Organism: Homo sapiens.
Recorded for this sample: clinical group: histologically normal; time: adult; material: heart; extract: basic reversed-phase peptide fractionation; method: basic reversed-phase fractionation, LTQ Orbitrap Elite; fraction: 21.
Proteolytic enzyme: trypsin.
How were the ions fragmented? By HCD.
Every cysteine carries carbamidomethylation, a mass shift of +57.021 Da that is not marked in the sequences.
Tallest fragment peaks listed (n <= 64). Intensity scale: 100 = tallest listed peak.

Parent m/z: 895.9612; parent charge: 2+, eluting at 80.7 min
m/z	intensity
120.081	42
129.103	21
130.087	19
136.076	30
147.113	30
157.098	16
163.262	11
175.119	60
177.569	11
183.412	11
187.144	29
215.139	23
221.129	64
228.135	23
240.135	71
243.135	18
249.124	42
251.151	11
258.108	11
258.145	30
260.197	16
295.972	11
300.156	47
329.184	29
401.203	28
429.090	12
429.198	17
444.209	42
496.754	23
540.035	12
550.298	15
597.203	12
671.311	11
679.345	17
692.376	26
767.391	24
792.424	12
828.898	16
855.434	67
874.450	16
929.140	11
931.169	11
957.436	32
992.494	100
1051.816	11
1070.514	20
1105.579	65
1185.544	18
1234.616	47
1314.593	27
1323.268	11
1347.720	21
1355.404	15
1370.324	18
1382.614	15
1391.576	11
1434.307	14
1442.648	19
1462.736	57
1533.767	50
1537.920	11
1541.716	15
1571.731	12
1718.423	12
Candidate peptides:
* [+43.0058]-TIADLELHYQEFIR: 99%
Elemental formula: C81H123N21O25; Matched intensity: 55%; Backbone bonds with an ion: 9 of 13; Organism: Homo sapiens
Peak assignments:
mz,ion
120.081,immonium F
136.076,immonium Y
175.119,y1
215.139,int(LE-CO)
240.135,b2-H2O
243.135,int(LE)
251.151,int(LH)
258.108,int(QE)
258.145,b2
300.156,int(IAD)
329.184,b3
429.198,int(ADLE)
444.209,b4
496.754,y7^2
692.376,y5
767.391,y12^2
855.434,y6
992.494,y7
1105.579,y8
1234.616,y9
1347.720,y10
1462.736,y11
1533.767,y12